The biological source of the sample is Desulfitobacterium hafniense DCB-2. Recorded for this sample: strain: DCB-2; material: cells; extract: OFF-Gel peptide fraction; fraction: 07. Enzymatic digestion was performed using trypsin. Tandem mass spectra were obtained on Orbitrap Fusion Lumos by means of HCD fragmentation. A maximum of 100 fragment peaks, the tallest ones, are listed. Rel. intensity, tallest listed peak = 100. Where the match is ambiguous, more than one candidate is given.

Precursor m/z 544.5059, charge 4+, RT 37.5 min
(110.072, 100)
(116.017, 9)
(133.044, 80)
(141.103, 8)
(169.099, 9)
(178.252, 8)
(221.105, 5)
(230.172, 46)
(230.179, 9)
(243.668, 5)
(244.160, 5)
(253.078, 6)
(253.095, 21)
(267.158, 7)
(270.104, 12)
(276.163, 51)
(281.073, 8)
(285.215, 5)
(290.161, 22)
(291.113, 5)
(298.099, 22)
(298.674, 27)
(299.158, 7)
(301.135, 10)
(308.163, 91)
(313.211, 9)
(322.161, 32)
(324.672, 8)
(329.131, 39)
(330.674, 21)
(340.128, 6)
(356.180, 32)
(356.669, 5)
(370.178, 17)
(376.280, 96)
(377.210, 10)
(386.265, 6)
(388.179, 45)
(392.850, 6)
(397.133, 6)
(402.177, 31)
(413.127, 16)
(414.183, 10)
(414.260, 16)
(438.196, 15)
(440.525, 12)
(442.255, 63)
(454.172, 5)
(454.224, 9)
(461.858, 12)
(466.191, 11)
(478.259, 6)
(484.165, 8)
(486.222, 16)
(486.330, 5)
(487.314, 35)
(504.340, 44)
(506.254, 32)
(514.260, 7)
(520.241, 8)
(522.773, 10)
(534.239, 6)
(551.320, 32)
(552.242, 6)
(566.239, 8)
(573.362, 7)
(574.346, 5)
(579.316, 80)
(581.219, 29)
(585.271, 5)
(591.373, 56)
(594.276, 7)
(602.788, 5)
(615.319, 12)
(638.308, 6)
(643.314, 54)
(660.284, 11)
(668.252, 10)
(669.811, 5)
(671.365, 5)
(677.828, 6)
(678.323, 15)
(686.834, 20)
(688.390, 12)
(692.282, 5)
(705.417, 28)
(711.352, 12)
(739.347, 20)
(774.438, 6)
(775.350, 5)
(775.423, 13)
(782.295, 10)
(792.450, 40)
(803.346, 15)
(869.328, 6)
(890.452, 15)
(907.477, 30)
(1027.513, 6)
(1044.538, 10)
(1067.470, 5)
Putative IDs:
* (+229.16)-M(+15.99)EHC(+57.02)PAC(+57.02)HDSNSQK(+229.16), 99%
Calculated monoisotopic mass: 2173.9709 Da; Precursor error: +10.8 ppm; Backbone bonds with an ion: 13 of 13; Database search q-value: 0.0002; From protein: CsoR family transcriptional regulator (Dhaf_3728, B8FRI4); Order not fixed by the main ion series: none
Peaks accounted for:
ion	m/z
imm(H)	110.072
imm(C(cam))	133.044
int. PA-CO	141.103
int. PA	169.099
whole tag	230.172
y2-NH3^2	244.160
int. HD	253.095
int. HC(+57.02)-CO	270.104
int. HC(+57.02)	298.099
b3^2	322.161
int. C(+57.02)PA	329.131
int. HDS	340.128
y1	376.280
b1	377.210
b4^2	402.177
int. C(+57.02)HD	413.127
b2-CH4SO	442.255
int. HDSN	454.172
b9^3	461.858
int. HC(+57.02)PA	466.191
a2	478.259
int. AC(+57.02)HD	484.165
b6^2	486.222
y2-H2O	486.330
y2-NH3	487.314
y2	504.340
b2	506.254
y7-NH3^2	514.260
y7^2	522.773
b7^2	566.239
y3-H2O	573.362
y3-NH3	574.346
b3-CH4SO	579.316
int. PAC(+57.02)HD	581.219
y3	591.373
y8-NH3^2	594.276
y8^2	602.788
a3	615.319
y9^2	638.308
b3	643.314
int. PAC(+57.02)HDS	668.252
y10-H2O^2	677.828
y10-NH3^2	678.323
y10^2	686.834
y4-NH3	688.390
b9^2	692.282
y4	705.417
b4-CH4SO	739.347
y5-H2O	774.438
a4	775.350
y5-NH3	775.423
y5	792.450
b4	803.346
y6-NH3	890.452
y6	907.477
y7-NH3	1027.513
y7	1044.538
b7-CH4SO	1067.470